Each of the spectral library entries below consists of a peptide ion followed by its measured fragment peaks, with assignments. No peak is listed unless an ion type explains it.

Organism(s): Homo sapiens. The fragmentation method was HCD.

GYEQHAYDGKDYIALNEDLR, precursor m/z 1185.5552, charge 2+
110.071 16 H immonium
175.118 20 y1+
193.096 10 a2+
209.103 10 internal HA
221.089 10 b2+
288.202 100 y2+
350.134 9 b3+
403.228 10 y3+
487.193 10 internal HAYD
587.255 27 a5+
598.226 6 b5-NH3+
615.249 34 b5+
646.312 17 y5+
658.291 14 a6+
686.287 48 b6+
759.398 14 y6+
830.433 34 y7+
849.347 17 b7+
943.524 8 y8+
946.958 25 y16++
964.376 35 b8+
1002.476 14 y17-NH3++
1010.982 6 y17++
1106.582 35 y9+
1149.487 7 b10+
1176.544 13 precursor-H2O++
1177.044 25 precursor-NH3++
1221.608 22 y10+
1246.511 6 b11-H2O+
1264.521 7 b11+
1406.726 49 y12+
1427.593 6 b12+
1521.752 26 y13+
1540.662 8 b13+
Confidence: 99%

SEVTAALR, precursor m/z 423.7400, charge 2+
173.128 9 internal VT-CO
175.120 13 y1+
183.113 8 internal VT-H2O
189.087 55 a2+
199.071 3 b2-H2O+
201.124 10 internal VT
217.082 99 b2+
298.140 5 b3-H2O+
316.151 10 b3+
359.240 13 y3+
430.278 32 y4+
531.326 100 y5+
630.395 95 y6+
Confidence: 99%

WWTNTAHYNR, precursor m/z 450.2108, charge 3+
110.072 24 H immonium
159.092 100 W immonium
175.119 16 y1+
216.097 16 internal TN
289.162 19 y2+
295.146 26 y4++
330.664 6 y5++
345.171 8 a2+
372.183 8 y6-H2O++
381.188 11 y6++
429.205 5 y7-H2O++
429.697 6 y7-NH3++
435.200 6 y3-NH3+
438.209 13 y7++
452.225 61 y3+
479.730 9 y8-H2O++
480.225 10 y8-NH3++
488.733 32 y8++
573.262 19 y9-NH3++
581.774 11 y9++
589.284 68 y4+
660.320 45 y5+
761.368 30 y6+
875.412 28 y7+
976.457 12 y8+
Confidence: 99%